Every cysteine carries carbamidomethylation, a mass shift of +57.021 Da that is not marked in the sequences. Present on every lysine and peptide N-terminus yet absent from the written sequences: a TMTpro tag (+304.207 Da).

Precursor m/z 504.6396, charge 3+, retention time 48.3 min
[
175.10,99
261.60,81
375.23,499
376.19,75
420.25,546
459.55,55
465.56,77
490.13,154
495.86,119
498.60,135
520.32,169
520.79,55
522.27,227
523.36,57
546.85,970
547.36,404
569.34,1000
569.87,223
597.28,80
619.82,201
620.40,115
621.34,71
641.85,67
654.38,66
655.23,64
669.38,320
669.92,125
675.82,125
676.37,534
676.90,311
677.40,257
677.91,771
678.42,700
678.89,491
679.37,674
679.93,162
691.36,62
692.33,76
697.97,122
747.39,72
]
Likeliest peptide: DLGKDTVR
ID confidence: 0.99
Lower-ranked matches: nothing close
PTMs: only the fixed ones
Elemental formula: C53[13C]14H116N14[15N]4O20
Theoretical neutral mass: 1510.8964 Da
Mass error: +0.4 ppm
Cleavages seen: 4 of 7
Measured neutral mass: 1510.897 Da
Order not shown by the fragments: L2-D5
Identified fragments:
ion	m/z
y1	175.10
y3	375.23
y3 M+1	376.19
b1	420.25
y4 or y6++	490.13
precursor-H2O+++	498.60
y7++	546.85
b5++	569.34
b6++	619.82
b7++	669.38

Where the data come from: Material from Streptomyces formicae was analysed. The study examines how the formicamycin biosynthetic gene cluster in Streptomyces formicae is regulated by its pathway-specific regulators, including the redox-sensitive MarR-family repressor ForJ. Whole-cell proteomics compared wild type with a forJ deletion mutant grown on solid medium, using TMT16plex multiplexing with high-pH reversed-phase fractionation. Experimental condition: material: whole-cell biomass; medium: SFM agar; time: 5 days growth. Protease used: trypsin. The peptide ions were fragmented by CID; the mass spectrometer was Orbitrap Eclipse. Low-resolution MS/MS; allow 0.5 m/z on fragment masses.